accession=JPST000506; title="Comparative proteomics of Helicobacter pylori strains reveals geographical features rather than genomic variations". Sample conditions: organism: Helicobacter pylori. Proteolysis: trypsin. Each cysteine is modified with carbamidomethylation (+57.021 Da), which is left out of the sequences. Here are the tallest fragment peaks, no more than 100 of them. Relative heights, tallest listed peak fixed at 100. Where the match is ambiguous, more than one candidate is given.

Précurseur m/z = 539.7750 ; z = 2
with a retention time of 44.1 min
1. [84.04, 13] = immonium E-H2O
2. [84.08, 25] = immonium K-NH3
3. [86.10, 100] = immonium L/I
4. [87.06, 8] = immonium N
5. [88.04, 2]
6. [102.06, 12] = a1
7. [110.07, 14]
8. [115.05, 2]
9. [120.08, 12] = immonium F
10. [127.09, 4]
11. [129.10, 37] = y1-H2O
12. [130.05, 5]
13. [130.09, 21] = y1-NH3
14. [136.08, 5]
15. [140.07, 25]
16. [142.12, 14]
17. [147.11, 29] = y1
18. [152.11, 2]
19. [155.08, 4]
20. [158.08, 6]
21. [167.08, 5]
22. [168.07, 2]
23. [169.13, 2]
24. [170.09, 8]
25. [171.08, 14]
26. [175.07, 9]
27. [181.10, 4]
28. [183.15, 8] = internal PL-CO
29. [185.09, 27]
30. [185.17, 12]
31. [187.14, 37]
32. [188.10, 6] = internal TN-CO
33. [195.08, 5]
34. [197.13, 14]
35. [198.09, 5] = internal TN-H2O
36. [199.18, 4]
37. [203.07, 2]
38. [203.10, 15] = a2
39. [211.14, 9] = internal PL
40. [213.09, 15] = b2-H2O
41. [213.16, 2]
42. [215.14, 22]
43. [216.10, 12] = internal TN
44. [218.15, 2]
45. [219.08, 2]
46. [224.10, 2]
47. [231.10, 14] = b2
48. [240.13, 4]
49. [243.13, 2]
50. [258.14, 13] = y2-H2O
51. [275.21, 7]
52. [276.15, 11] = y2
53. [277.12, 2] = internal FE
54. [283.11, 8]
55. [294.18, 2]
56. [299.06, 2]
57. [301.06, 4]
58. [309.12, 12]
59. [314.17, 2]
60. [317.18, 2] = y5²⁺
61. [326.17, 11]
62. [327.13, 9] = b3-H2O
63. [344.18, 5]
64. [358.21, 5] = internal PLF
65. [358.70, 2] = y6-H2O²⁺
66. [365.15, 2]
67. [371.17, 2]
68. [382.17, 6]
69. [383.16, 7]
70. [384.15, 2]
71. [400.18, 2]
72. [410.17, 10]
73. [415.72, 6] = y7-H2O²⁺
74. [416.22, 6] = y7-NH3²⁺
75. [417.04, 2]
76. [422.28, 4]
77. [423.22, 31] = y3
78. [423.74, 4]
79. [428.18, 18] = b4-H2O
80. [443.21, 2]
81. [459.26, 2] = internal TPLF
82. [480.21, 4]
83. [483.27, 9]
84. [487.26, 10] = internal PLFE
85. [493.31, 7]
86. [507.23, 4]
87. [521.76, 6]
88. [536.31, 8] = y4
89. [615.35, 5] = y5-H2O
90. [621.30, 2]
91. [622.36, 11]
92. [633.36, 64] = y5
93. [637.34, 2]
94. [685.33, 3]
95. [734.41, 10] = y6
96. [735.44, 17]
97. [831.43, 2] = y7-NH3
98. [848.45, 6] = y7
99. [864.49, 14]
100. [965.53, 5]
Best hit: ETNTPLFEK
Confidence in the match: very strong, 99%
Elemental formula: C48H75N11O17
Theoretical neutral mass: 1077.5342 Da
Matched intensity: 56%
Cleavages seen: 7 of 8
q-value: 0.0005
Measured neutral mass: 1077.535 Da
Further peaks fit a co-eluting peptide: ITEIEAFKK, 2+, precursor 539.81. Ions: 215.14 b2, 275.21 y2, 344.18 b3, 422.28 y3, 493.31 y4, 622.36 y5, 735.44 y6, 864.49 y7, 965.53 y8